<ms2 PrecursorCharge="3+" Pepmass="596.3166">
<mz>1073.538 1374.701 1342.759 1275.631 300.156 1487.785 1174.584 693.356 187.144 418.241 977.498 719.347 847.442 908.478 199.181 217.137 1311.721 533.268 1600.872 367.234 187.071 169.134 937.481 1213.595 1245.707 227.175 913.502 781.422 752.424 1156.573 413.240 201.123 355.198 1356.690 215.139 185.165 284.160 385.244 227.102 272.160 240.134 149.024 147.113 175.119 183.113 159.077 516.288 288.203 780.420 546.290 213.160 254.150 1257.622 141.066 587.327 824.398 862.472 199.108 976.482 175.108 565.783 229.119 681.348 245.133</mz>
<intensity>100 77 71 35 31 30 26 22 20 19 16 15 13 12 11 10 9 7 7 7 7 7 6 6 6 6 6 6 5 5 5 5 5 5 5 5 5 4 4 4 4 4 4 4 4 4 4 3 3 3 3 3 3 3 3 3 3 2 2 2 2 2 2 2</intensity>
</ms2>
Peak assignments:
- 175.12: y1
- 418.24: y4
- 533.27: y5
- 719.35: y6
- 847.44: y7
- 976.48: y8
- 1073.54: y9
- 1174.58: y10
- 1275.63: y11
- 1374.70: y12
- 1487.79: y13
- 1600.87: y14
- 187.07: b2
- 300.16: b3
- 413.24: b4
- 1156.57: y10-18
- 1257.62: y11-18
- 1356.69: y12-18
- 159.08: a2
- 272.16: a3
- 385.24: a4
- 183.11: internal-VT-18
- 185.17: internal-IV-28
- 199.11: internal-TP
- 199.18: internal-LI-28
- 201.12: internal-VT
- 213.16: internal-IV
- 227.10: internal-PE
- 227.18: internal-LI
- 229.12: internal-DL
- 355.20: internal-PEK
Top hit: ADLIVTTPEKWDGVSR (confidence 99%)
Mods: none; Elemental formula: C79H127N21O26; Precursor error: +1.0 ppm; Matched intensity: 63%; Bonds covered: 12 of 15; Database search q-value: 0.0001; Species: Mus musculus; Observed mass: 1785.928 Da; Order taken from the database: A1-D2, G13-S15

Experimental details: Origin (species): Mus musculus. Enzyme used for proteolysis: trypsin. The measurements were made on Q Exactive HF. The peak lists were processed by MaxQuant, which moves fragments of known charge to their 1+ m/z.